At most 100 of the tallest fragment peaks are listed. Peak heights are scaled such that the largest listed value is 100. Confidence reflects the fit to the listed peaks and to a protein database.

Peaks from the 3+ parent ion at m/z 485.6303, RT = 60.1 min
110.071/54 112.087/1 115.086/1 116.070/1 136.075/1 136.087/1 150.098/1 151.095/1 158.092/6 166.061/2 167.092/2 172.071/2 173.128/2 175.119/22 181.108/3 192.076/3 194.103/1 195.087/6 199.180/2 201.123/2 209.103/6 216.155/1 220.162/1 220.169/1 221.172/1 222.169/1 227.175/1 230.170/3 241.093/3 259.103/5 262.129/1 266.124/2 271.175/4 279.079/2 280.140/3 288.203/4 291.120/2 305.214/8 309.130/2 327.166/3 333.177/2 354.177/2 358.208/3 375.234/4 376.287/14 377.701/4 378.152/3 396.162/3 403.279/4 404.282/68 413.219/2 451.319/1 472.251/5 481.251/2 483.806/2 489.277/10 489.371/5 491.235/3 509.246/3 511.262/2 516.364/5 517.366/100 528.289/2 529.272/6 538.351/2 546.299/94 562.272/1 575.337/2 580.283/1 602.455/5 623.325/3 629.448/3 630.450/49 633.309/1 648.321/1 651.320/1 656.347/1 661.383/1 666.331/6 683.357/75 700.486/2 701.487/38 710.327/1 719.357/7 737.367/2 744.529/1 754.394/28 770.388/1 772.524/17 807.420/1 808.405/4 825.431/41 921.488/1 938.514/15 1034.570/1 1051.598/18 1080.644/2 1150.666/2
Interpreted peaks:
y1+: 175.119
y2+: 288.203
y3+: 375.234
y4+: 489.277
y5+: 546.299
y6+: 683.357
y7+: 754.394
y7++: 377.701
y8+: 825.431
y8++: 413.219
y9+: 938.514
y10+: 1051.598
b1+: 404.282
b2+: 517.366
b3+: 630.450
b4+: 701.487
b5+: 772.524
b7++: 483.806
b8+: 1080.644
y1-NH3+: 158.092
y2-NH3+: 271.175
y3-NH3+: 358.208
y4-NH3+: 472.251
y5-H2O+: 528.289
y5-NH3+: 529.272
y6-NH3+: 666.331
y6-H2O++: 333.177
y7-NH3+: 737.367
y8-H2O+: 807.420
y8-NH3+: 808.405
y9-NH3+: 921.488
y10-NH3+: 1034.570
b9-H2O++: 575.337
a1+: 376.287
a2+: 489.371
a3+: 602.455
a5+: 744.529
internal HG-CO: 167.092
internal GN: 172.071
internal SL-CO: 173.128
internal AH-CO: 181.108
internal HG: 195.087
internal LI-CO: 199.180
internal SL: 201.123
internal AH: 209.103
internal LI: 227.175
internal GNS-H2O: 241.093
internal GNS: 259.103
internal AHG: 266.124
internal AAH: 280.140
internal HGN: 309.130
internal HGNS: 396.162
immonium H: 110.071
immonium R-NH3: 112.087
whole tag: 305.214
Peptide call: (tmtpro)-VLIAAHGNSLR, probability 0.99
PTMs: a TMTpro tag on the N-terminus
Theoretical neutral mass: 1453.8690 Da
Matched intensity: 90%
Bonds covered: 10 of 10
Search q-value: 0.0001
Precursor neutral mass: 1453.869 Da

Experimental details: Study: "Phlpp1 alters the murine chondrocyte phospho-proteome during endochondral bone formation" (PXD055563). Sample: Mus musculus. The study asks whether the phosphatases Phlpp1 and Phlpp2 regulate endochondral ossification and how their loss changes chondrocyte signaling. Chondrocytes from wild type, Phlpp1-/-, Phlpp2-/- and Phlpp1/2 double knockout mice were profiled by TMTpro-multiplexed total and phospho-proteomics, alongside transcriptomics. Sample details: material: chondrocytes; extract: total protein (unenriched); fraction: 04. The peptides result from digestion with trypsin. Tandem mass spectra were obtained on Orbitrap Fusion Lumos.